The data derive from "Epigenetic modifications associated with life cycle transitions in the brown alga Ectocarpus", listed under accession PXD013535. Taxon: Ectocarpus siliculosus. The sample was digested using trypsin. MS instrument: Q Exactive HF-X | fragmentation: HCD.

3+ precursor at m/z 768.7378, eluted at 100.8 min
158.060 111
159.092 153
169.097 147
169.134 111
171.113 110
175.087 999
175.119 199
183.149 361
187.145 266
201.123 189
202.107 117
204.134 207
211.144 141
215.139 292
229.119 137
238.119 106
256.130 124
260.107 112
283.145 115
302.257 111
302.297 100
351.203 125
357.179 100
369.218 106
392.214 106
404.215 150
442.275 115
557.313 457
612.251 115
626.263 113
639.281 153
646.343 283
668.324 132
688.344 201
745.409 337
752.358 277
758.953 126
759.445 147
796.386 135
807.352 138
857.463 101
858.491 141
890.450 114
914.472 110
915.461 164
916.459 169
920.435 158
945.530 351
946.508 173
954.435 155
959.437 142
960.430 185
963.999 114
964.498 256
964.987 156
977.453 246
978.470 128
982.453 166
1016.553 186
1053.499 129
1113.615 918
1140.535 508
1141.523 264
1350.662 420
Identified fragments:
187.145 a2
204.134 y2
215.139 b2
238.119 int PAS-18
256.130 int PAS
357.179 int ENL
404.215 y4
557.313 y11(2+)
646.343 y6
745.409 y7
807.352 b7
858.491 y8
920.435 b8
945.530 y9
959.437 b9-18
960.430 b9-17
963.999 y19(2+)
964.498 y19(2+) M+1
977.453 b9
1016.553 y10
1113.615 y11
Best candidate: LTYDAENLGLTPASLVELAEGK
P(correct): 99%
Modified residues: none; Elemental formula: C102H166N24O36; Error: +0.8 ppm; Matched intensity: 40%; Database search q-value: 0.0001; Source protein: ND11 homolog, NADH dehydrogenase (Ubiquinone) subunit 11 (ND11, D8LJZ5); Location: 297-318; Precursor neutral mass: 2303.192 Da; Stretches of unproven order: L1-T2, D4-N7, L10-T11, E17-L18, A19-E20, G21-K22